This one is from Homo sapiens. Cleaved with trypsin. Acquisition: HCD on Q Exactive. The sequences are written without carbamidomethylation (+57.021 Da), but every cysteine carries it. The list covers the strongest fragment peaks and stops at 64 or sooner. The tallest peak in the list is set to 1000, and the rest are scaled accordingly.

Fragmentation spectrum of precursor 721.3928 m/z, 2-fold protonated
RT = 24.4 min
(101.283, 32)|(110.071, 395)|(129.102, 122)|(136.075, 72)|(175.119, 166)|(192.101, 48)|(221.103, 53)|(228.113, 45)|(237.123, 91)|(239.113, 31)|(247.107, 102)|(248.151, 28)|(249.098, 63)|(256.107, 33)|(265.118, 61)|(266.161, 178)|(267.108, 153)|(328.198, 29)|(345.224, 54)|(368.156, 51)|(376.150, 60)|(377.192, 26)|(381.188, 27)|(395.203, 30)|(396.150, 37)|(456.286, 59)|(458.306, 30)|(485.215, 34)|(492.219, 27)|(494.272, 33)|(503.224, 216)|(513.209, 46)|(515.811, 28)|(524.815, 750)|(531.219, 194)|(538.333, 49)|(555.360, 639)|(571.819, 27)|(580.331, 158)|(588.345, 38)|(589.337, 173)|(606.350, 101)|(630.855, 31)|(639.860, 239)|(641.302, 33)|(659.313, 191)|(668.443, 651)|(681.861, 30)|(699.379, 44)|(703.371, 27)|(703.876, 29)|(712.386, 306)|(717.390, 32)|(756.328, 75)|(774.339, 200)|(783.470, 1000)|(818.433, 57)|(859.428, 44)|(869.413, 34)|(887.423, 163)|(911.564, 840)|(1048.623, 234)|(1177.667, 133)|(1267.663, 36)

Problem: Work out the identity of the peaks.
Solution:
175.119 → y1 +R
345.224 → y3 +GI
458.306 → y4 +L
555.360 → y5 +P
668.443 → y6 +I
783.470 → y7 +D
911.564 → y8 +K
456.286 → y8++
1048.623 → y9 +H
524.815 → y9++
1177.667 → y10 +E
589.337 → y10++
639.860 → y11++ +T
265.118 → b2 +YT
531.219 → b4 +EH
659.313 → b5 +K
774.339 → b6 +D
887.423 → b7 +I
1267.663 → b11
328.198 → y3-NH3
538.333 → y5-NH3
515.811 → y9-H2O++
580.331 → y10-H2O++
630.855 → y11-H2O++
247.107 → b2-H2O
376.150 → b3-H2O
513.209 → b4-H2O
641.302 → b5-H2O
756.328 → b6-H2O
869.413 → b7-H2O
237.123 → a2
503.224 → a4
859.428 → a7
712.386 → p-H2O++
239.113 → int(EH-CO)
249.098 → int(EH-H2O)
266.161 → int(HK)
267.108 → int(EH)
368.156 → int(TEH)
377.192 → int(EHK-H2O)
381.188 → int(HKD)
395.203 → int(EHK)
494.272 → int(HKDI)
110.071 → immonium H
136.075 → immonium Y

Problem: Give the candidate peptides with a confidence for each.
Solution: YTEHKDIPLGIR
Probability: 99%

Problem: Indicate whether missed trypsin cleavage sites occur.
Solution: Yes; the enzyme missed 1, after K5.

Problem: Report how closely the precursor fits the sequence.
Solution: The calculated m/z equals 721.3935; accordingly, the error equals -1.0 ppm.